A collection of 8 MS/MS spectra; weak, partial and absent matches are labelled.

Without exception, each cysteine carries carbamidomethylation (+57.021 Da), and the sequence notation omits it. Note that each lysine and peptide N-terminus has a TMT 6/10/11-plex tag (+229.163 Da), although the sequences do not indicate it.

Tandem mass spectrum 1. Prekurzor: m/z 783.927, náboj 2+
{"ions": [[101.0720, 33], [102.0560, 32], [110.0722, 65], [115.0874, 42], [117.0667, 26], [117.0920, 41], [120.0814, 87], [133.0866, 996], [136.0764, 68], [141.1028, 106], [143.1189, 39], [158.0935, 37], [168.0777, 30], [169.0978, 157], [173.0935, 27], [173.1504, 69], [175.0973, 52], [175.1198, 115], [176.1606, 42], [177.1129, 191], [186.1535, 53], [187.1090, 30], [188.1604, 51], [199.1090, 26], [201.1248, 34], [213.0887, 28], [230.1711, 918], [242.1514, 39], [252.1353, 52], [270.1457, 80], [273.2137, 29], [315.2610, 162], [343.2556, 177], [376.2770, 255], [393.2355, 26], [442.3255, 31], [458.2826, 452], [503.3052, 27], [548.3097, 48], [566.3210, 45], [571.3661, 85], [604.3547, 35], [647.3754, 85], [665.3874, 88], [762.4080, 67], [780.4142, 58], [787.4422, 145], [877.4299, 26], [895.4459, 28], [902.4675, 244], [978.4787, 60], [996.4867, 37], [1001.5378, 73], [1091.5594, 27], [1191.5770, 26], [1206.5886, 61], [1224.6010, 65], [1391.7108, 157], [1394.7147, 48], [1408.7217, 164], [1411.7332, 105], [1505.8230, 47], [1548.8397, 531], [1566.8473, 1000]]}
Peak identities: none made
Proposed sequence: no confident match

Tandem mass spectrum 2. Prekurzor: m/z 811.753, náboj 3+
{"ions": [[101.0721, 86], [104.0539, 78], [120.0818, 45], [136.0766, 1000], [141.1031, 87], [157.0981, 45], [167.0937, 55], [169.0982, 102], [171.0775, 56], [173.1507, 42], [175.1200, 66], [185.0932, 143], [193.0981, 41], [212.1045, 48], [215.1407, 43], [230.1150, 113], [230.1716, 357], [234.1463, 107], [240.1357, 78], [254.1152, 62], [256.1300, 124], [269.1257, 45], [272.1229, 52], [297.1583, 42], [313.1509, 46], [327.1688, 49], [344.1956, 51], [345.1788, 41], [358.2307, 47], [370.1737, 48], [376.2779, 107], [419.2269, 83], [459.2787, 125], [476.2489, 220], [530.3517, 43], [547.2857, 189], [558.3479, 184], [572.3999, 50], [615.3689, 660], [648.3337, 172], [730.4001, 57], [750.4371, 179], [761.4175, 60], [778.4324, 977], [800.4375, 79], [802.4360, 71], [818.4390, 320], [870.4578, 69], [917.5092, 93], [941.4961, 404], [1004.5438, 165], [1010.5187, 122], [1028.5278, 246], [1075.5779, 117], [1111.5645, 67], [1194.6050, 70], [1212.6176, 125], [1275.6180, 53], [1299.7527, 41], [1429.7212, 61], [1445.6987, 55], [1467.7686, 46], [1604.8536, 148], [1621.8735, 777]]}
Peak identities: none made
Proposed sequence: no reliable match

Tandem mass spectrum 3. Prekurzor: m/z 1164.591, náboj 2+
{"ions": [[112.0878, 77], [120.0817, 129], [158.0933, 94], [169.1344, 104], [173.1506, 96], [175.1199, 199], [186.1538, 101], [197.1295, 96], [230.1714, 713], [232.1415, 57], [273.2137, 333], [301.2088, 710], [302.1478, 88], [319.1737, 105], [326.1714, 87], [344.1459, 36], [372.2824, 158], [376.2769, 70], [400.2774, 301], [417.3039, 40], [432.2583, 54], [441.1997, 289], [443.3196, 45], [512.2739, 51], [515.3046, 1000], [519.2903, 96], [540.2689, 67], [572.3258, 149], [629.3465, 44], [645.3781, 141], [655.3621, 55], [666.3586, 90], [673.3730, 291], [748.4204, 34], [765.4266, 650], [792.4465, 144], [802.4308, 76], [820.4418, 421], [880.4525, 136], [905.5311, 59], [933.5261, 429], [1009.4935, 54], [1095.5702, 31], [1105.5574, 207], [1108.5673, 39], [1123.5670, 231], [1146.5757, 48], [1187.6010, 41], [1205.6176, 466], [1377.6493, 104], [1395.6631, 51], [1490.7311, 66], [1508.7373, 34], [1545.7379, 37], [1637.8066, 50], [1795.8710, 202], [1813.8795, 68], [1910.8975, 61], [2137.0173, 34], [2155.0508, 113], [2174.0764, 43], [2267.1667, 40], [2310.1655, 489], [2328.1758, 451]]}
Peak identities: {"175.1199": "y1", "820.4418": "y7", "1813.8795": "y15", "301.2088": "b1", "400.2774": "b2", "515.3046": "b3", "1508.7373": "b11", "158.0933": "y1-NH3", "802.4308": "y7-H2O", "1795.8710": "y15-H2O", "1910.8975": "y16-H2O", "1490.7311": "b11-H2O", "273.2137": "a1", "372.2824": "a2", "2328.1758": "prec", "112.0878": "immonium R-NH3", "120.0817": "immonium F", "230.1714": "intact tag"}
Proposed sequence: AVDDSRAWTNYRFAAAER, 45%

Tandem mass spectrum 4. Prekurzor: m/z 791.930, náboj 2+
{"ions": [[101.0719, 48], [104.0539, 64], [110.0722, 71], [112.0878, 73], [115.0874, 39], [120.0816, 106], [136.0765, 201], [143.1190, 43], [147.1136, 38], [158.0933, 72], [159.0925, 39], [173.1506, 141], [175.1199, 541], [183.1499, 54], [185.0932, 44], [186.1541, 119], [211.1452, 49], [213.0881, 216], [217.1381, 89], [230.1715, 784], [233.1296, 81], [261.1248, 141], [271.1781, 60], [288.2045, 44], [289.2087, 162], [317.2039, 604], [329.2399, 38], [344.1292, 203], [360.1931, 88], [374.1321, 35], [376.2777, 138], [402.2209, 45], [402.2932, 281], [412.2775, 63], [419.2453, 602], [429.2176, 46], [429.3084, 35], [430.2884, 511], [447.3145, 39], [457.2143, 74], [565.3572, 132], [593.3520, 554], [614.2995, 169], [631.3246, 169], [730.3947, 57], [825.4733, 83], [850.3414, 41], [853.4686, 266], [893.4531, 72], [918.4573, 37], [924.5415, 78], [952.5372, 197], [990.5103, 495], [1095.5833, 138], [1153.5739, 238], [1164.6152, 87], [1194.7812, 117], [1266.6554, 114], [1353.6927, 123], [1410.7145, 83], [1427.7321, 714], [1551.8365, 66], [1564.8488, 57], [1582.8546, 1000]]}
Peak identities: {"175.1199": "y1", "288.2045": "y2", "419.2453": "y3", "631.3246": "y5", "730.3947": "y6", "893.4531": "y7", "990.5103": "y8", "1153.5739": "y9", "1266.6554": "y10", "317.2039": "b1", "430.2884": "b2", "593.3520": "b3", "853.4686": "b5", "952.5372": "b6", "1164.6152": "b8", "158.0933": "y1-NH3", "271.1781": "y2-NH3", "402.2209": "y3-NH3", "614.2995": "y5-NH3", "412.2775": "b2-H2O", "289.2087": "a1", "402.2932": "a2", "565.3572": "a3", "825.4733": "a5", "924.5415": "a6", "1582.8546": "prec", "185.0932": "PD-CO internal", "213.0881": "PD internal", "233.1296": "YP-CO internal", "261.1248": "YP internal", "344.1292": "PDM internal", "360.1931": "PYV internal", "457.2143": "PDMI internal", "104.0539": "immonium M", "112.0878": "immonium R-NH3", "136.0765": "immonium Y", "230.1715": "intact tag"}
Proposed sequence: SIYPYVPDMIR, 99%
Mods: only the fixed ones | Molecular formula: C71[13C]4H116N15[15N]O19S | Share of listed intensity explained: 77% | From protein: Circularly permuted type 2 ATP-grasp protein (H16_A1180, Q0KCF0)

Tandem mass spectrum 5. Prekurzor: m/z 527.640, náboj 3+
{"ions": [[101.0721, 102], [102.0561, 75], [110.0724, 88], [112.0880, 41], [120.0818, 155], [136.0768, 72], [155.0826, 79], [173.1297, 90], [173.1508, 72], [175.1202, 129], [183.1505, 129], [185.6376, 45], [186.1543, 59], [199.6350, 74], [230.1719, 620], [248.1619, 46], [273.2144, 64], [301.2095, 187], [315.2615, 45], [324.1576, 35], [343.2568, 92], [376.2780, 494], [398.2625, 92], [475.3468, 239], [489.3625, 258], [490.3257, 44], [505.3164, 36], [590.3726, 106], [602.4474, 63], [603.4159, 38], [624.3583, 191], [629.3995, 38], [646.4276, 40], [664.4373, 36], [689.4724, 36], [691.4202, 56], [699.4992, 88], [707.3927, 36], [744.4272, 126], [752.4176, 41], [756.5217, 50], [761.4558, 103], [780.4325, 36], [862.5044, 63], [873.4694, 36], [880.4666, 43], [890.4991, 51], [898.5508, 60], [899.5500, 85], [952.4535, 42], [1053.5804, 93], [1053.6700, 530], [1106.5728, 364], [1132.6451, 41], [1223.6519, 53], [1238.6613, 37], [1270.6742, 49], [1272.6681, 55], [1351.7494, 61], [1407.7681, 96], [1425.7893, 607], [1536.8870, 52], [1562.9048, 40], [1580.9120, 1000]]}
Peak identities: {"376.2780": "y1", "475.3468": "y2", "590.3726": "y3", "691.4202": "y4", "1238.6613": "y8", "343.2568": "b1", "490.3257": "b2", "646.4276": "b3", "761.4558": "b4", "890.4991": "b5", "1106.5728": "b7", "629.3995": "b3-NH3", "744.4272": "b4-NH3", "873.4694": "b5-NH3", "315.2615": "a1", "862.5044": "a5", "1580.9120": "prec", "102.0561": "immonium E", "112.0880": "immonium R-NH3", "120.0818": "immonium F", "230.1719": "intact tag"}
Proposed sequence: LFRDETDVK, 99%
Mods: only the fixed ones | Molecular formula: C65[13C]8H119N15[15N]2O21 | Share of listed intensity explained: 48% | From protein: DUF47 domain-containing protein (H16_A2274, Q0K9F0)

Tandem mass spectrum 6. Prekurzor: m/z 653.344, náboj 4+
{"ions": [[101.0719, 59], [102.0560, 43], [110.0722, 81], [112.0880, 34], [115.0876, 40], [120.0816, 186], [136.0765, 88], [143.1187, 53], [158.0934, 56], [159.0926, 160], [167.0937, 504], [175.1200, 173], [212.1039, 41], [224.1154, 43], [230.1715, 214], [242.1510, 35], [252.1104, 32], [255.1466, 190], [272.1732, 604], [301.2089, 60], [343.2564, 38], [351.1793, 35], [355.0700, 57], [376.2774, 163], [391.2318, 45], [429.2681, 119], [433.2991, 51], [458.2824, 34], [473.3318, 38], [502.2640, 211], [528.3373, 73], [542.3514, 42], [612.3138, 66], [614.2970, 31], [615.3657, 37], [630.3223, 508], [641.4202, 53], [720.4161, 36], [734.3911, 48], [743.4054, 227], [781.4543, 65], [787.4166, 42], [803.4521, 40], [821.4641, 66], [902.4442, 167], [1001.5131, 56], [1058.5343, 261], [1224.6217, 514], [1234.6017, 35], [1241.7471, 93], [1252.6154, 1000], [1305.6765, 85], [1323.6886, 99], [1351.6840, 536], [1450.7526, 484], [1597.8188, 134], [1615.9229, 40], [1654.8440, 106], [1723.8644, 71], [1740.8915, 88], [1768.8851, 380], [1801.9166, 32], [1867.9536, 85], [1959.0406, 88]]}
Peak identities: none made
Proposed sequence: no confident match

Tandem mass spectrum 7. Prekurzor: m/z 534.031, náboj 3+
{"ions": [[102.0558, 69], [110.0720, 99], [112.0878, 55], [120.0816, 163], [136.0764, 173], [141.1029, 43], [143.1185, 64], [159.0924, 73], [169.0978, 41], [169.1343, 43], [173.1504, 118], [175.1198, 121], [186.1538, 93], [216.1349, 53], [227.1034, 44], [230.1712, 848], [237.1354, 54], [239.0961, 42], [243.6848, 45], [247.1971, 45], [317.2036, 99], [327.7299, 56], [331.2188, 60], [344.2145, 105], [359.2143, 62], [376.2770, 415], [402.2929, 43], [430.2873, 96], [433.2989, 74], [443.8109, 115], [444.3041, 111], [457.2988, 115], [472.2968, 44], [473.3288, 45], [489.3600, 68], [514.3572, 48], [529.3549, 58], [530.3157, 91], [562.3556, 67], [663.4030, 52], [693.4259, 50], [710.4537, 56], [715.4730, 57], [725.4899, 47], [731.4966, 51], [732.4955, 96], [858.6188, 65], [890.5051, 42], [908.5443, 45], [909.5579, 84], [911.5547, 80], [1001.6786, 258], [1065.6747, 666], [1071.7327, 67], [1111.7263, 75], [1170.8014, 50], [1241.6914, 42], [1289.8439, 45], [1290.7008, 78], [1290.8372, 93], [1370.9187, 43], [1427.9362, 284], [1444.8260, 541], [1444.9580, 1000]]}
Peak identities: none made
Proposed sequence: no reliable match

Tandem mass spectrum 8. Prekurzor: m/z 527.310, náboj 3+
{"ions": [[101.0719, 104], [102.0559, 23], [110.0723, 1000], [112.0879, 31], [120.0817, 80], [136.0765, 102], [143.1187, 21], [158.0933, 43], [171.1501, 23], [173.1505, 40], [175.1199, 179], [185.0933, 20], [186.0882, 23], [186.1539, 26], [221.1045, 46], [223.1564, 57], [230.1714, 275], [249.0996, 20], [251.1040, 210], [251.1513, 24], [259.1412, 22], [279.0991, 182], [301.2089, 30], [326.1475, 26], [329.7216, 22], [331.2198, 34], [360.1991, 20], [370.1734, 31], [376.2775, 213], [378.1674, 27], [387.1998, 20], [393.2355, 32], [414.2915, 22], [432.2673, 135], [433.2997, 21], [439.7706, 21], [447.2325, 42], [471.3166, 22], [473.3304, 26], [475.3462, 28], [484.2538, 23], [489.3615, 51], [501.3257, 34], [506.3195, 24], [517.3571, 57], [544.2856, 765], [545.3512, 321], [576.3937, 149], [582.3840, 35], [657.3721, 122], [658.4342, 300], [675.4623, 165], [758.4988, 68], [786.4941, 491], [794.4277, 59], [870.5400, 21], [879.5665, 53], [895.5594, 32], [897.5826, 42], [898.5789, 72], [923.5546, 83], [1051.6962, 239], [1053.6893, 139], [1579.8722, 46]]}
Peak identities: {"175.1199": "y1", "360.1991": "y3", "447.2325": "y4", "544.2856": "y5", "657.3721": "y6", "794.4277": "y7", "331.2198": "b1", "432.2673": "b2", "545.3512": "b3", "658.4342": "b4", "786.4941": "b5", "923.5546": "b6", "158.0933": "y1-NH3", "517.3571": "a3", "758.4988": "a5", "895.5594": "a6", "185.0933": "PS internal", "186.0882": "GQ internal", "223.1564": "HI-CO internal", "251.1513": "HI internal", "370.1734": "PSGQ internal", "101.0719": "immonium Q", "110.0723": "immonium H", "112.0879": "immonium R-NH3", "230.1714": "intact tag"}
Proposed sequence: TTILQHIPSGQR, 99%
Mods: only the fixed ones | Molecular formula: C66[13C]4H119N20[15N]O20 | Share of listed intensity explained: 64% | From protein: Argininosuccinate synthase (argG, Q0JY61)

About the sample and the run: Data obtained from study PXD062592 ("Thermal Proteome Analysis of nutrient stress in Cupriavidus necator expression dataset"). The sample was obtained from Cupriavidus necator H16. Protein digestion was performed with trypsin. Data acquired on Q Exactive. These are deconvoluted peaks, so an ion of higher charge, the precursor included, can appear at its 1+ m/z.